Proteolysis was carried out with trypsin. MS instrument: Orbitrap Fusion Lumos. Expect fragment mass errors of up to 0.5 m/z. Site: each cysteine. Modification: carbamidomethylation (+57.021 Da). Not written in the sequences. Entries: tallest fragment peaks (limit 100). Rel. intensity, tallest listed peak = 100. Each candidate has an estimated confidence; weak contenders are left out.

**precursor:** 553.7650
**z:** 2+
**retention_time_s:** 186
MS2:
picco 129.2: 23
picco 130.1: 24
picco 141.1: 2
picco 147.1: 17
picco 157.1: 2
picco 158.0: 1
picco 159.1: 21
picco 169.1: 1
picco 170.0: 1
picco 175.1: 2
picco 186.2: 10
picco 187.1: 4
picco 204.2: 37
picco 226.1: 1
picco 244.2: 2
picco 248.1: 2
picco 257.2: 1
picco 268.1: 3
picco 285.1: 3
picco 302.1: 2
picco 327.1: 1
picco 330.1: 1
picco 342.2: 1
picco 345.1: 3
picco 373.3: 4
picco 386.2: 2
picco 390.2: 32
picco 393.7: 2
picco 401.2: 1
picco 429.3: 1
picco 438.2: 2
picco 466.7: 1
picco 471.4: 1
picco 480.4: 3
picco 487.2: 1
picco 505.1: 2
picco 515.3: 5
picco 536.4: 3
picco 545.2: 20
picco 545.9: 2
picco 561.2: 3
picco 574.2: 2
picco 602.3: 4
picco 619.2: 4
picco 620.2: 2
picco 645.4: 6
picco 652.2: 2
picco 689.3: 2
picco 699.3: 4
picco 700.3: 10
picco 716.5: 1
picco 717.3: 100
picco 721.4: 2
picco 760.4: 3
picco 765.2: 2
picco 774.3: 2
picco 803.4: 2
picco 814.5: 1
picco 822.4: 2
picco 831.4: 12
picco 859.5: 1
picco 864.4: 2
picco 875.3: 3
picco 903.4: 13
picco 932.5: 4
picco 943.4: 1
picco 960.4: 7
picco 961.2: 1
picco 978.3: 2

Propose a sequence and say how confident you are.
* RQTESDWGK: firm

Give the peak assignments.
129.2 is a1, 130.1 is y1-17, 147.1 is y1, 159.1 is Imm-W, 186.2 is y2-18, 204.2 is y2, 268.1 is b2-17, 285.1 is b2, 373.3 is y3-17, 390.2 is y3, 515.3 is b4, 574.2 is y5-18, 602.3 is b5, 689.3 is a6, 699.3 is b6-18, 700.3 is b6-17, 717.3 is b6, 822.4 is y7, 903.4 is b7, 960.4 is b8, 961.2 is b8+i

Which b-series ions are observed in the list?
b2, b4, b5, b6, b7 and b8.

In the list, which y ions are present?
y1, y2, y3 and y7.

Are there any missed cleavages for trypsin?
The missed-cleavage count is 1, with no cut after R1.